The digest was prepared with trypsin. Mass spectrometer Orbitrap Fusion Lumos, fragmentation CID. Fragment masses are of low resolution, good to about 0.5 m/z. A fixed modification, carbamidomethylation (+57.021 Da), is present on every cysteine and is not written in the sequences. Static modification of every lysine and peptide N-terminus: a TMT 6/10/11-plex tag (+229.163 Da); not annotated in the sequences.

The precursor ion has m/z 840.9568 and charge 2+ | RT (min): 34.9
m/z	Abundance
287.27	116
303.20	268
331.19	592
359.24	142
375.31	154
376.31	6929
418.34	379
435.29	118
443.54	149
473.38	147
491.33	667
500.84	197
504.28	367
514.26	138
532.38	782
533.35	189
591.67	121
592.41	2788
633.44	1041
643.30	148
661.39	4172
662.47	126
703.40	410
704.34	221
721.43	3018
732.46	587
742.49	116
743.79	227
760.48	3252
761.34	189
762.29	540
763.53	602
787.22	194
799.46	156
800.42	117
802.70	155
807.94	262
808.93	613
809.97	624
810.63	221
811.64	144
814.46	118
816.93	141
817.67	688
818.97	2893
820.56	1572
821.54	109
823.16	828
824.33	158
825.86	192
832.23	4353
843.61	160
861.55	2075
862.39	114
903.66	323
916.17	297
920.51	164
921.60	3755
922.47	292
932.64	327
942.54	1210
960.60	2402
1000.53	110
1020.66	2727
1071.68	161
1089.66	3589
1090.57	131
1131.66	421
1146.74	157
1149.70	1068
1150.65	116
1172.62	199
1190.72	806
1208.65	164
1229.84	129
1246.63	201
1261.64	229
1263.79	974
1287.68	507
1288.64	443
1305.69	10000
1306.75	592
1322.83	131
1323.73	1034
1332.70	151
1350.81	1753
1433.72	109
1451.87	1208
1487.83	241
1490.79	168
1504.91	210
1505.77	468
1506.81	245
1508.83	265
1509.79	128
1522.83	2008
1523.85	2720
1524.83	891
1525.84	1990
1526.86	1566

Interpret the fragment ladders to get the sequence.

Precursor m/z = 840.9568, charge = 2+, neutral mass = 1679.899 Da.

Series: y; read from: C-terminus; start: water plus a proton (19.018):
y1 376.31: +357.29 = K(+229.16)
y2 491.33: +115.02 = D
y3 592.41: +101.08 = T
y4 721.43: +129.02 = E
y5 820.56: +99.13 = V
y6 921.60: +101.04 = T
y7 1020.66: +99.06 = V
y8 1149.70: +129.04 = E
y9 1263.79: +114.09 = N
y10 1350.81: +87.02 = S
MH+ - last y ion: 330.10 = T with the terminal +229.16

Take a proton (1.007) as the start and read the b series from the N-terminus:
b1 331.19: +330.18 = T with the terminal +229.16
b2 418.34: +87.15 = S
b3 532.38: +114.04 = N
b4 661.39: +129.01 = E
b5 760.48: +99.09 = V
b6 861.55: +101.07 = T
b7 960.60: +99.05 = V
b8 1089.66: +129.06 = E
b9 1190.72: +101.06 = T
b10 1305.69: +114.97 = D
MH+ minus water minus the last b ion: 357.21 = K(+229.16)

Calculated mass 1679.898 Da; matched peptide TSNEVTVETDK.

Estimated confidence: 99%
Matched peaks: 303.20: a1, 331.19: b1, 376.31: y1, 418.34: b2, 491.33: y2, 504.28: a3, 532.38: b3, 533.35: b3+i, 592.41: y3, 633.44: a4, 661.39: b4, 662.47: b4+i, 703.40: y4-18, 704.34: y4-18+i, 721.43: y4, 732.46: a5, 760.48: b5, 761.34: b5+i, 820.56: y5, 821.54: y5+i, 832.23: p-18(2+), 861.55: b6, 862.39: b6+i, 903.66: y6-18, 921.60: y6, 922.47: y6+i, 932.64: a7, 942.54: b7-18, 960.60: b7, 1020.66: y7, 1089.66: b8, 1090.57: b8+i, 1131.66: y8-18, 1149.70: y8, 1150.65: y8+i, 1190.72: b9, 1246.63: y9-17, 1263.79: y9, 1287.68: b10-18, 1305.69: b10, 1306.75: b10+i, 1350.81: y10